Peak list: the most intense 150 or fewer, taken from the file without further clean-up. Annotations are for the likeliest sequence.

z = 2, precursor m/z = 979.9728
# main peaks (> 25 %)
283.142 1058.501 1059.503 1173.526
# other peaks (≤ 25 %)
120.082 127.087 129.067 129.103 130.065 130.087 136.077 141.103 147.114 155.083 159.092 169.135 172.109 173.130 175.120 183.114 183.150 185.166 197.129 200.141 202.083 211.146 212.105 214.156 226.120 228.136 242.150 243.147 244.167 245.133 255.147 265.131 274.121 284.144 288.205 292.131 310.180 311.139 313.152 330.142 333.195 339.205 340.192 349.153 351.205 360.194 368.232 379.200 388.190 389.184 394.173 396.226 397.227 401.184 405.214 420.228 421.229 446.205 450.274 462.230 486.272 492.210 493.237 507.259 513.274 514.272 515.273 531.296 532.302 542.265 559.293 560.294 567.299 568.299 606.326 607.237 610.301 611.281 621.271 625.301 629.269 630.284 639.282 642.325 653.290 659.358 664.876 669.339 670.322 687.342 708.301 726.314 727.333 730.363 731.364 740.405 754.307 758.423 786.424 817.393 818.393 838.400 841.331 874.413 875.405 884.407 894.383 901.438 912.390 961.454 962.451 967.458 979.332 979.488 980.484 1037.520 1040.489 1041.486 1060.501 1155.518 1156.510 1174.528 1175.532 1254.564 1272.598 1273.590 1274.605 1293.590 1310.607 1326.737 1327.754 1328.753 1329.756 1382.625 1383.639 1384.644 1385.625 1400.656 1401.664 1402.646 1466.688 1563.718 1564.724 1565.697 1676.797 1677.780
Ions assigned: 147.11 y1 +K; 333.20 y2 +W; 420.23 y3 +S; 567.30 y4 +F; 730.36 y5 +Y; 817.39 y6 +S; 874.41 y7 +G; 961.45 y8 +S; 1058.50 y9 +P; 1173.53 y10 +D; 1272.60 y11 +V; 1400.66 y12 +Q; 1563.72 y13 +Y; 1676.80 y14 +L; 155.08 b2 +GP; 283.14 b3 +Q; 396.23 b4 +L; 559.29 b5 +Y; 687.34 b6 +Q; 786.42 b7 +V; 901.44 b8 +D; 129.10 y1-H2O; 130.09 y1-NH3; 1040.49 y9-H2O; 1155.52 y10-H2O; 1382.63 y12-H2O; 1383.64 y12-NH3; 265.13 b3-H2O; 379.20 b4-NH3; 542.27 b5-NH3; 669.34 b6-H2O; 670.32 b6-NH3; 884.41 b8-NH3; 127.09 a2; 255.15 a3; 368.23 a4; 531.30 a5; 659.36 a6; 758.42 a7; 200.14 int QV-CO; 214.16 int QL-CO; 226.12 int PQ; 228.14 int QV; 242.15 int QL; 274.12 int SW; 292.13 int YQ; 311.14 int YF; 339.21 int PQL; 405.21 int QLY; 492.21 int PSGSY; 639.28 int PSGSYF; 120.08 F immonium; 136.08 Y immonium; 159.09 W immonium; 284.14 b3 isotope; 397.23 b4 isotope; 421.23 y3 isotope; 532.30 a5 isotope; 560.29 b5 isotope; 568.30 y4 isotope; 731.36 y5 isotope; 818.39 y6 isotope; 962.45 y8 isotope; 1041.49 y9-H2O isotope; 1059.50 y9 isotope; 1060.50 y9 2nd isotope; 1174.53 y10 isotope; 1175.53 y10 2nd isotope; 1384.64 y12-NH3 isotope; 1401.66 y12 isotope; 1564.72 y13 isotope
Possible sequences:
#1 GPQLYQVDPSGSYFSWK (99%)
Chemical formula: C92H127N21O27; Mass error: +5.1 ppm; Explained intensity: 73%; Backbone bonds with an ion: 15 of 16; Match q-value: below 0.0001; Stretches of unproven order: G1-P2

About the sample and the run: The sample under study is from Arabidopsis thaliana. Recorded for this sample: strain: Col-0; genotype: wild type; material: seedlings (cotyledons); treatment: lincomycin; time: 6 days after sowing; extract: soluble protein fraction. Peptides were generated by digestion with trypsin. Instrument for these spectra: Q Exactive.